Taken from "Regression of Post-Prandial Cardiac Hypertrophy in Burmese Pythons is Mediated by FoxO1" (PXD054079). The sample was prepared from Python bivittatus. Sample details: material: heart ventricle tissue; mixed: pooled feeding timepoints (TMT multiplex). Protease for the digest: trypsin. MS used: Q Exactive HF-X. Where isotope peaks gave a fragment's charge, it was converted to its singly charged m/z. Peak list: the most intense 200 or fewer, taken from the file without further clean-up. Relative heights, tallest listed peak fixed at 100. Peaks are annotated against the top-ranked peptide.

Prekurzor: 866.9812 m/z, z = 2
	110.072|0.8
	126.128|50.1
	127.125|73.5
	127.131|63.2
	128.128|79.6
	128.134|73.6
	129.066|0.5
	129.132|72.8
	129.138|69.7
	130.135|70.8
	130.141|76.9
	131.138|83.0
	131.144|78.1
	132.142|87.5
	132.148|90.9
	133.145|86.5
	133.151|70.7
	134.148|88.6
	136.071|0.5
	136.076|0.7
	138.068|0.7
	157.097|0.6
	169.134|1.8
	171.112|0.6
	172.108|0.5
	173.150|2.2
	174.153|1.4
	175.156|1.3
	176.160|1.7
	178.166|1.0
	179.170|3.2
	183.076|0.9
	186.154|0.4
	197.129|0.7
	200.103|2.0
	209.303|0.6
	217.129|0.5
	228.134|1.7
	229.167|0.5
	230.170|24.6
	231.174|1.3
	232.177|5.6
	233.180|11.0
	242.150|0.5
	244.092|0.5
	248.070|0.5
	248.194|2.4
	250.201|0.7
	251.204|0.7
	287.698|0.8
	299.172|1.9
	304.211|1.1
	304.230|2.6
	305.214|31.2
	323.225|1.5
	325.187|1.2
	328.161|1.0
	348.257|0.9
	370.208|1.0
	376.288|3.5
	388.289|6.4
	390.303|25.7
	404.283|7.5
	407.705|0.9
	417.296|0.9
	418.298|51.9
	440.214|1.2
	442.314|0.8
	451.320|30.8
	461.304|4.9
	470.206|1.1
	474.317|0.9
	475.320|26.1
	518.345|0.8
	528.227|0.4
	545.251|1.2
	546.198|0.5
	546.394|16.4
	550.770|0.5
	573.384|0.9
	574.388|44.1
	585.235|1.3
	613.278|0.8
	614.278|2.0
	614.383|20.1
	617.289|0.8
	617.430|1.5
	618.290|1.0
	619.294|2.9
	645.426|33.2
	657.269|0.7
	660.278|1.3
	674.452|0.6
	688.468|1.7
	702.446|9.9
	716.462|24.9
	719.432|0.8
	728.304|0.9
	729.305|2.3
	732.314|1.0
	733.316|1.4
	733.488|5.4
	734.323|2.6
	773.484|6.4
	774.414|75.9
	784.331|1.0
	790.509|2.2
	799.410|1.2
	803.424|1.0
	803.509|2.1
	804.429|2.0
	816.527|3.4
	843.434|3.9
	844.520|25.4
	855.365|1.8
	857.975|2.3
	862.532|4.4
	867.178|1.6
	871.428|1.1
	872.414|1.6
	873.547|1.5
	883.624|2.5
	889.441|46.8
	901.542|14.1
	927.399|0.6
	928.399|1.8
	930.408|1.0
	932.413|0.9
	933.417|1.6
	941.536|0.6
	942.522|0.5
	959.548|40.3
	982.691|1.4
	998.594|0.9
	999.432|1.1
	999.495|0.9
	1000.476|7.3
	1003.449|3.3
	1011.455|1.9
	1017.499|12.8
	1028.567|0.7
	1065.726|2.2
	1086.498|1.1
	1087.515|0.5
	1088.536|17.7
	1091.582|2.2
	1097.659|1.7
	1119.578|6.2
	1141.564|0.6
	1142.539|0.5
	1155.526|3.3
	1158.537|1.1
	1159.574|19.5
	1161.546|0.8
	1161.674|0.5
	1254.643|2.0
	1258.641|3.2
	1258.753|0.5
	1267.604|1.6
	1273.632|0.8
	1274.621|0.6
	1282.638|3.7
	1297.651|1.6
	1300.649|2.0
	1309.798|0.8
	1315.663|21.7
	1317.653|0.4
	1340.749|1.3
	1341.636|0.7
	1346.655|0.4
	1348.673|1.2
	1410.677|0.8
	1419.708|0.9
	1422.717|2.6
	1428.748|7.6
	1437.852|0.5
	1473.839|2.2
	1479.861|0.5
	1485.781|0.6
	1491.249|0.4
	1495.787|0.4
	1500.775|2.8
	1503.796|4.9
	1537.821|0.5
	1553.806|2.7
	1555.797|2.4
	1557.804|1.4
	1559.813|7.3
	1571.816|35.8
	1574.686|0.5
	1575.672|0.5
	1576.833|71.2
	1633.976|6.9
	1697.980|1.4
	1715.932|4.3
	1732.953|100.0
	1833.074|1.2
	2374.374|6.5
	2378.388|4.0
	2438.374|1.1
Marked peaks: 451.320 (y1) | 614.383 (y2) | 774.414 (y3) | 889.441 (y4) | 1017.499 (y5) | 1088.536 (y6) | 1159.574 (y7) | 1258.641 (y8) | 1315.663 (y9) | 418.298 (b1) | 475.320 (b2) | 574.388 (b3) | 645.426 (b4) | 716.462 (b5) | 844.520 (b6) | 959.548 (b7) | 1119.578 (b8) | 1282.638 (b9) | 871.428 (y4-18) | 872.414 (y4-17) | 1000.476 (y5-17) | 1142.539 (y7-17) | 941.536 (b7-18) | 942.522 (b7-17) | 390.303 (a1) | 546.394 (a3) | 617.430 (a4) | 688.468 (a5) | 816.527 (a6) | 1091.582 (a8) | 1254.643 (a9) | 857.975 (prec-18^2) | 1732.953 (prec) | 157.097 (int. GV) | 171.112 (int. VA) | 172.108 (int. AQ-28) | 200.103 (int. AQ) | 228.134 (int. GVA) | 242.150 (int. VAA) | 244.092 (int. QN[Deamidated]) | 299.172 (int. GVAA) | 370.208 (int. VAAQ) | 136.076 (Y immonium) | 305.214 (cleaved tag) | 126.128 (reporter) | 127.125 (reporter) | 127.131 (reporter) | 128.128 (reporter) | 128.134 (reporter) | 129.132 (reporter) | 129.138 (reporter) | 130.135 (reporter) | 130.141 (reporter) | 131.138 (reporter) | 131.144 (reporter) | 132.142 (reporter) | 132.148 (reporter) | 133.145 (reporter) | 133.151 (reporter) | 134.148 (reporter)
Rank 1: [TMTpro]-IGVAAQN[Deamidated]C[Carbamidomethyl]YK[TMTpro], high, 99%
Chemical formula: C64[13C]14H127N15[15N]4O22S | Mass error: +0.2 ppm | Share of listed intensity explained: 83% | Bonds covered: 9 of 9 | Precursor neutral mass: 1731.948 Da | Stretches of unproven order: none